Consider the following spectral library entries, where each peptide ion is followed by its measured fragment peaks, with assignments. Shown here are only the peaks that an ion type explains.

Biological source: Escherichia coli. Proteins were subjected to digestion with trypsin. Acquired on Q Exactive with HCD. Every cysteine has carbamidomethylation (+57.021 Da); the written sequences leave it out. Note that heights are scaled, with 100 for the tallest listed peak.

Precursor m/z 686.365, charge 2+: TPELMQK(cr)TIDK
-----
199.108 (100) (b2)
129.102 (83) (y1-H2O)
931.494 (82) (y7)
147.113 (81) (y1)
171.113 (67) (a2)
328.151 (66) (b3)
1044.578 (58) (y8)
1173.622 (54) (y9)
262.140 (51) (y2)
635.843 (48) (y10++)
130.087 (46) (y1-NH3)
476.273 (42) (y4)
102.056 (39) (immonium E)
800.452 (38) (y6)
672.394 (35) (y5)
340.188 (30) (PEL internal)
310.142 (21) (b3-H2O)
375.226 (18) (y3)
441.237 (16) (b4)
413.243 (16) (a4)
104.053 (15) (immonium M)
456.227 (14) (MQK(cr) internal)
677.358 (14) (p-H2O++)
101.071 (13) (immonium Q)
896.455 (13) (b7)
-----
Chance of being right: 99%

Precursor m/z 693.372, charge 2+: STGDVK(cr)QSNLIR
-----
926.543 (100) (y7)
730.421 (96) (y6)
602.363 (60) (y5)
175.119 (48) (y1)
361.135 (33) (b4)
161.092 (29) (a2)
189.087 (29) (b2)
1025.613 (29) (y8)
1197.665 (29) (y10)
288.204 (18) (y2)
343.125 (17) (b4-H2O)
713.391 (15) (y6-NH3)
515.331 (14) (y4)
274.103 (14) (TGD internal)
432.209 (12) (a5)
228.098 (12) (b3-H2O)
171.077 (12) (b2-H2O)
296.197 (11) (VK(cr) internal)
463.775 (11) (y7++)
202.082 (10) (SN internal)
325.188 (8) (K(cr)Q internal)
401.288 (8) (y3)
460.204 (8) (b5)
442.196 (4) (b5-H2O)
455.264 (3) (y7-NH3++)
1141.631 (3) (y9 13C)
712.413 (3) (y6-H2O)
656.330 (3) (b6)
1140.629 (3) (y9)
468.250 (3) (GDVK(cr) internal)
-----
Chance of being right: 99%

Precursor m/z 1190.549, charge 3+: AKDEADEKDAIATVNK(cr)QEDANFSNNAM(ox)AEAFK
-----
129.102 (100) (y1-H2O)
1186.560 (98) (b11)
1098.491 (95) (y10)
565.299 (76) (y5)
365.218 (75) (y3)
311.171 (69) (NK(cr) internal)
1359.612 (64) (y12)
294.181 (61) (y2)
1257.594 (59) (b12)
630.272 (57) (b6)
1245.556 (56) (y11)
147.113 (45) (y1)
494.262 (42) (y4)
1457.715 (42) (b14)
712.330 (41) (y6)
1073.476 (38) (b10)
1034.493 (35) (y10-CH4SO)
884.443 (34) (b16++)
1011.452 (33) (y9)
1430.645 (33) (y13)
897.413 (32) (y8)
783.370 (31) (y7)
315.167 (31) (b3)
1674.720 (30) (y15)
1545.668 (29) (y14)
439.231 (29) (NK(cr)Q internal)
1571.760 (29) (b15)
1181.564 (27) (y11-CH4SO)
887.407 (26) (b8)
325.187 (24) (K(cr)Q internal)
1002.434 (22) (b9)
120.081 (22) (immonium F)
670.821 (21) (b13-H2O++)
130.087 (20) (y1-NH3)
759.313 (20) (b7)
444.211 (20) (b4)
1439.722 (20) (b14-H2O)
1295.609 (20) (y12-CH4SO)
1358.654 (19) (b13)
200.140 (19) (b2)
1168.554 (18) (b11-H2O)
948.478 (18) (b17++)
511.288 (17) (TVNK(cr) internal)
515.245 (17) (b5)
947.457 (16) (y9-CH4SO)
1366.637 (16) (y13-CH4SO)
1610.715 (16) (y15-CH4SO)
1440.695 (15) (b14-NH3)
410.241 (15) (VNK(cr) internal)
720.364 (14) (b14-H2O++)
-----
Chance of being right: 99%

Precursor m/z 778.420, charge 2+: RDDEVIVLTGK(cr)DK
-----
827.427 (100) (b7)
616.334 (94) (y5)
515.282 (82) (y4)
262.140 (82) (y2)
387.162 (74) (b3)
147.113 (73) (y1)
940.511 (72) (b8)
728.358 (70) (b6)
769.910 (66) (p-NH3++)
729.420 (65) (y6)
1409.732 (43) (b12)
129.103 (39) (y1-H2O)
769.419 (38) (p-H2O++)
458.260 (36) (y3)
130.086 (36) (y1-NH3)
615.273 (34) (b5)
1294.698 (32) (b11)
1098.570 (30) (b10)
516.207 (29) (b4)
799.434 (26) (a7)
1041.566 (23) (b9)
700.365 (23) (y12++)
470.226 (22) (TGK(cr)D internal)
1169.668 (20) (y10)
272.136 (19) (b2)
912.513 (19) (a8)
369.177 (18) (GK(cr)D internal)
254.151 (18) (GK(cr) internal)
1266.707 (17) (y11-H2O)
1023.540 (15) (b9-H2O)
312.156 (14) (K(cr)D internal)
355.198 (8) (TGK(cr) internal)
598.327 (7) (y5-H2O)
244.129 (6) (y2-H2O)
-----
Chance of being right: 99%

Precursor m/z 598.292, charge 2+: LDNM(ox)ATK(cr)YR
-----
706.388 (100) (y5)
635.352 (81) (y4)
175.119 (81) (y1)
338.183 (37) (y2)
534.304 (32) (y3)
343.162 (31) (b3)
229.118 (27) (b2)
201.123 (25) (a2)
789.425 (23) (y6-CH4SO)
1018.496 (21) (y8-CH4SO)
136.076 (19) (immonium Y)
903.471 (18) (y7-CH4SO)
853.426 (15) (y6)
1082.493 (14) (y8)
967.465 (10) (y7)
158.092 (10) (y1-NH3)
377.113 (8) (DNM(ox) internal)
566.294 (7) (p-CH4SO++)
688.377 (7) (y5-H2O)
104.053 (7) (immonium M)
-----
Chance of being right: 99%

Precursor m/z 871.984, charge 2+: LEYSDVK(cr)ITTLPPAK
-----
412.256 (100) (y4)
243.134 (32) (b2)
136.076 (26) (immonium Y)
215.139 (23) (a2)
727.436 (15) (y7)
840.519 (14) (y8)
1036.641 (13) (y9)
315.203 (12) (y3)
147.113 (8) (y1)
366.131 (7) (YSD internal)
394.247 (7) (y4-H2O)
129.103 (7) (y1-H2O)
310.212 (5) (K(cr)I internal)
525.344 (5) (y5)
1337.766 (5) (y12)
498.258 (4) (SDVK(cr) internal)
266.149 (4) (PPA internal)
218.150 (4) (y2)
296.197 (4) (VK(cr) internal)
689.314 (4) (b6-H2O)
130.086 (4) (y1-NH3)
626.388 (3) (y6)
1135.716 (3) (y10)
1250.743 (3) (y11)
200.139 (3) (y2-H2O)
406.200 (3) (b3)
348.118 (3) (YSD-H2O internal)
251.103 (3) (YS internal)
102.055 (3) (immonium E)
608.255 (3) (b5)
-----
Chance of being right: 99%